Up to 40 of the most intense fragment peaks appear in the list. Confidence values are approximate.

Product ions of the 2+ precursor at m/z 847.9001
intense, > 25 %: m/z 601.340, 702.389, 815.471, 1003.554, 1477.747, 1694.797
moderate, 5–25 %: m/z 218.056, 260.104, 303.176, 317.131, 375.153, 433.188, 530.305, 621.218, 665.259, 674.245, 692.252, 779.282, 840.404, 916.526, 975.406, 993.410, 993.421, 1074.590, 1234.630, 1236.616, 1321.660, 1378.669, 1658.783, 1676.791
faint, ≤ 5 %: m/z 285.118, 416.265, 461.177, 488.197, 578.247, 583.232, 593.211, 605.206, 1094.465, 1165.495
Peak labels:
303.176,y3
416.265,y4
530.305,y5
601.340,y6
702.389,y7
815.471,y8
916.526,y9
1003.554,y10
1074.590,y11
1234.630,y12
1321.660,y13
1378.669,y14
1477.747,y15
218.056,b2
317.131,b3
461.177,b5
621.218,b6
692.252,b7
779.282,b8
993.410,b10
1094.465,b11
1165.495,b12
674.245,b7-H2O
975.406,b10-H2O
433.188,a5
1694.797,prec
260.104,internal C(cam)V
Suggested sequence: GC(cam)VGSC(cam)ASTLTANLGAR
ID confidence: near certain, 99%
PTMs: carbamidomethylation on C2 and carbamidomethylation on C6
Elemental formula: C66H115N23O25S2
Monoisotopic mass: 1693.7876 Da
Mass error: -1.1 ppm
Matched intensity: 84%
Measured neutral mass: 1693.786 Da
Residues the ladder does not order: G1-C2, G15-R17

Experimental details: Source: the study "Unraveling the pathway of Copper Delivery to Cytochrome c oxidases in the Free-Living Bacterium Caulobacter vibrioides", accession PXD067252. This one is from Caulobacter vibrioides NA1000. Experimental condition: strain: NA1000; material: whole cells. The protease used was trypsin. The spectra were recorded on timsTOF Pro.